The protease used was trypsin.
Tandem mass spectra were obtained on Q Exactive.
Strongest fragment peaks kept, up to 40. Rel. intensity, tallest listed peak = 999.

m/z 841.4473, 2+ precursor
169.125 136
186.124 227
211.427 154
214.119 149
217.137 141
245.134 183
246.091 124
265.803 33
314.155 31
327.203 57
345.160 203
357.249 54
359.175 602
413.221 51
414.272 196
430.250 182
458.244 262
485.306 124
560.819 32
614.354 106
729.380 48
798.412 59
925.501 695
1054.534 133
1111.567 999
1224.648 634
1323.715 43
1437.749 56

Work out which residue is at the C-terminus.
Residue: lysine (K).

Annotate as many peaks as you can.
1111.567: y11; 925.501: y9; 1224.648: y12; 359.175: b3; 458.244: b4; 186.124: internal NV-CO; 345.160: internal MNV; 414.272: y4; 245.134: b2; 430.250: a4; 214.119: internal NV; 217.137: a2; 1054.534: y10; 246.091: internal MN; 485.306: y5; 614.354: y6; 327.203: internal NVI; 1437.749: y14; 357.249: y3; 729.380: y7; 1323.715: y13

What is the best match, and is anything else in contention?
IMNVIGEPVDEAGPIK 99%

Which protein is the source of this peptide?
ATP synthase subunit beta (atpD, Q57B88), residues 137 to 152.

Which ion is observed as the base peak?
The ion y11 gives the peak at m/z 1111.567; it corresponds to the last 11 residues (GEPVDEAGPIK), charge 1+.